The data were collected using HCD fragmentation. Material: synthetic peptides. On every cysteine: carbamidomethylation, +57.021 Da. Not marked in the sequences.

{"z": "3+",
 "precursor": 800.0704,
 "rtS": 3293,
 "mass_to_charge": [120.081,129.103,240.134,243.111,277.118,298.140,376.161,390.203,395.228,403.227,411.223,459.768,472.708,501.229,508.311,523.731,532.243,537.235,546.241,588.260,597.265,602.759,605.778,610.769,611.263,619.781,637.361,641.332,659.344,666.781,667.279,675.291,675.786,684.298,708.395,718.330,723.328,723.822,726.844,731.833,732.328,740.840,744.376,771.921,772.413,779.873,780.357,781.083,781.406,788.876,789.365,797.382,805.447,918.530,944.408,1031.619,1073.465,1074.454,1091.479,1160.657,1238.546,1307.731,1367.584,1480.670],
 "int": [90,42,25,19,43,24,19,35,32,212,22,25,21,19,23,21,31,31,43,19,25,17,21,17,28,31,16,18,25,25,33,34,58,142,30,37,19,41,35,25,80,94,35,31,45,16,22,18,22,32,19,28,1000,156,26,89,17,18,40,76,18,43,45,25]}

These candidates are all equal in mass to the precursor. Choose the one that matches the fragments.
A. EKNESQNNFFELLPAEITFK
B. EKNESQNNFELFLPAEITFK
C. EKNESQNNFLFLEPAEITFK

Option A. b and y ions that find a matching peak: 24 for A, 19 for B and 14 for C.

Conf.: almost certain
Peak identities: 395.228 is y3; 508.311 is y4; 637.361 is y5; 708.395 is y6; 805.447 is y7; 403.227 is y7²⁺; 918.530 is y8; 459.768 is y8²⁺; 1031.619 is y9; 1160.657 is y10; 1307.731 is y11; 501.229 is b4; 588.260 is b5; 944.408 is b8; 472.708 is b8²⁺; 1091.479 is b9; 546.241 is b9²⁺; 1238.546 is b10; 619.781 is b10²⁺; 1367.584 is b11; 684.298 is b11²⁺; 1480.670 is b12; 740.840 is b12²⁺; 797.382 is b13²⁺; 129.103 is y1-H2O; 240.134 is b2-H2O; 1073.465 is b9-H2O; 1074.454 is b9-NH3; 537.235 is b9-H2O²⁺; 610.769 is b10-H2O²⁺; 611.263 is b10-NH3²⁺; 675.291 is b11-H2O²⁺; 675.786 is b11-NH3²⁺; 731.833 is b12-H2O²⁺; 732.328 is b12-NH3²⁺; 788.876 is b13-NH3²⁺; 243.111 is internal-QN; 277.118 is internal-FE; 298.140 is internal-PAE; 376.161 is internal-NNF; 390.203 is internal-FEL; 411.223 is internal-LPAE; 659.344 is internal-PAEITF; 120.081 is F immonium